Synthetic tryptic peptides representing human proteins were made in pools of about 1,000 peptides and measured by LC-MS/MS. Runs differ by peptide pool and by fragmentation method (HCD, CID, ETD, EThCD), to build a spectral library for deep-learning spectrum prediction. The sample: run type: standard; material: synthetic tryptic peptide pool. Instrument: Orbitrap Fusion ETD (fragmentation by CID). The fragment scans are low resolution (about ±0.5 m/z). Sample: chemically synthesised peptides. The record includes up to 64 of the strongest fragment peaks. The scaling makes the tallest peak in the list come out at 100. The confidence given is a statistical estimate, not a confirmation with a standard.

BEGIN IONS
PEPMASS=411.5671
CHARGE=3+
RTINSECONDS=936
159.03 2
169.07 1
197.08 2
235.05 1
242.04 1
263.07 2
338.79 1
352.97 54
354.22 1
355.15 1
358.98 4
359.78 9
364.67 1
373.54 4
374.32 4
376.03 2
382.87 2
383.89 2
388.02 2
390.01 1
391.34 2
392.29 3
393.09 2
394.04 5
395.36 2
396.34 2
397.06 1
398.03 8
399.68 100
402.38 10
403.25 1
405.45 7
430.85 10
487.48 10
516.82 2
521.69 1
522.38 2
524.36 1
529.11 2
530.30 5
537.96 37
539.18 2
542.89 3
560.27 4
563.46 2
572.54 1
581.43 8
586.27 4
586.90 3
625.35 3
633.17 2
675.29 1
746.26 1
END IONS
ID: ASTLLAHQRVH
Probability: 99%
Runners-up: none
Modified residues: none; Chemical formula: C53H89N19O15; Matched intensity: 25%; Bonds covered: 5 of 10; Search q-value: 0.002; Measured neutral mass: 1231.679 Da; Cleavage: one end was not made by the enzyme
Peak labels:
y7²⁺	430.85
y8²⁺	487.48
y9²⁺	537.96
y9³⁺	358.98
y10²⁺	581.43
b2	159.03
b10³⁺	359.78
b10-H2O²⁺	530.30